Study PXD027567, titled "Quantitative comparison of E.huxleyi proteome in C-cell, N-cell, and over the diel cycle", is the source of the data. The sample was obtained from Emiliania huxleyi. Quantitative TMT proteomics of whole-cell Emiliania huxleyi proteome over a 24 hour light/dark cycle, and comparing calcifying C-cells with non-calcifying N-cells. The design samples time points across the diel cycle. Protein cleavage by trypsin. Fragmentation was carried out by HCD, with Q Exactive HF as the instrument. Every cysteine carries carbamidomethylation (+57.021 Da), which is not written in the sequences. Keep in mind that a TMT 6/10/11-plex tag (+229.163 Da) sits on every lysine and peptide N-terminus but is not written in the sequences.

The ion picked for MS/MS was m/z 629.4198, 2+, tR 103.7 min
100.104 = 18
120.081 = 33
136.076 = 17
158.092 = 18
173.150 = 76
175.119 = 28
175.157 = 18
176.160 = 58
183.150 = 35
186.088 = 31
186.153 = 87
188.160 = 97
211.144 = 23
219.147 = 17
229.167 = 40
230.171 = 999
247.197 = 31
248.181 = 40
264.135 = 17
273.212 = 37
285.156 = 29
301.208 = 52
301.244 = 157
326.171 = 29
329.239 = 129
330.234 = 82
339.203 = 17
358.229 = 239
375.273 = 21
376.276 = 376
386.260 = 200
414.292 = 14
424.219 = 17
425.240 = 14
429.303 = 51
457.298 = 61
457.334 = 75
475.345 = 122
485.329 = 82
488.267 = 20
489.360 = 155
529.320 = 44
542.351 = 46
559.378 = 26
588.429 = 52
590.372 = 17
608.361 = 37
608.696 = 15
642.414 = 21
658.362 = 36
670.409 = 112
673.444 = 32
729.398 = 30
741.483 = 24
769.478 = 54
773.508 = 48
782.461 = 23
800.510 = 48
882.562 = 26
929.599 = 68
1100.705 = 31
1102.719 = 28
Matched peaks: 230.171 -> intact tag, 285.156 -> internal VGQ, 301.244 -> a1, 329.239 -> b1, 376.276 -> y1, 386.260 -> b2, 457.334 -> a3, 485.329 -> b3, 489.360 -> y2, 542.351 -> b4, 588.429 -> y3, 642.414 -> a5, 670.409 -> b5, 741.483 -> a6, 769.478 -> b6, 773.508 -> y5, 882.562 -> b7, 929.599 -> y7
Best match: VGVGQVIK
Est. probability: 99%
Theoretical neutral mass: 1256.8222 Da; Explained intensity: 59%; Cleavages seen: 7 of 7; Order not shown by the fragments: none